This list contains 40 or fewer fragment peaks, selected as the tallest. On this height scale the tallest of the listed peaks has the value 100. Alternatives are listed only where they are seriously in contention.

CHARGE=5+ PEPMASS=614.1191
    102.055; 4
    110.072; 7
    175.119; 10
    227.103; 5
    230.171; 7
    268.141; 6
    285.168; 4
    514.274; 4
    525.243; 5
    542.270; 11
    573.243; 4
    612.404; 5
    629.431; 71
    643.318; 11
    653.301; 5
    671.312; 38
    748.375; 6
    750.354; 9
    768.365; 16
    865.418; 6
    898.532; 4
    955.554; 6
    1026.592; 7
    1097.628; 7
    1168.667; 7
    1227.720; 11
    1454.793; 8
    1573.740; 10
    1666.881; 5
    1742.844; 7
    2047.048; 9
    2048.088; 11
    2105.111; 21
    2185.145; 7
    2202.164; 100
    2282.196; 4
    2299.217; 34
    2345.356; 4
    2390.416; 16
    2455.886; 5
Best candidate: QRQEEPPPGPQRPDQSAAAAGPGDPK[+229.1629]R (confidence 0.99)
Mods: a TMT 6/10/11-plex tag on K26; Elemental formula: C126[13C]4H209N42[15N]O43; Monoisotopic mass: 3065.5594 Da; Precursor error: -0.1 ppm; Organism: Homo sapiens
Peak assignments: 2202.164 (y20); 629.431 (y3); 671.312 (b5); 2299.217 (y21); 2105.111 (y19); 768.365 (b6); 643.318 (a5); 542.270 (b4); 2048.088 (y18); 175.119 (y1); 750.354 (b6-H2O); 1454.793 (y13); 1168.667 (y10); 2185.145 (y20-NH3); 1097.628 (y9); 1026.592 (y8); 230.171 (intact tag); 955.554 (y7); 865.418 (b7); 268.141 (b2-NH3); 612.404 (y3-NH3); 227.103 (int(EP)); 653.301 (b5-H2O); 1666.881 (y15); 525.243 (b4-NH3); 898.532 (y6); 285.168 (b2); 2282.196 (y21-NH3); 514.274 (a4); 102.055 (E immonium)

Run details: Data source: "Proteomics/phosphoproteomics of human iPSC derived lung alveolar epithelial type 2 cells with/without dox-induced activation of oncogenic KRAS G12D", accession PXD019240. The sample derives from Homo sapiens. Sample details: strain: iPSC line with NKX2-1 GFP and SFTPC tdTomato reporters; material: iPSC-derived alveolar epithelial type 2 cells; genotype: doxycycline-inducible KRAS G12D in AAVS1; extract: whole proteome; tmt mix: doxycycline vs vehicle. For digestion, trypsin was used. Instrument of acquisition: Q Exactive HF-X. The software merged each recognised isotope cluster into one peak at charge 1.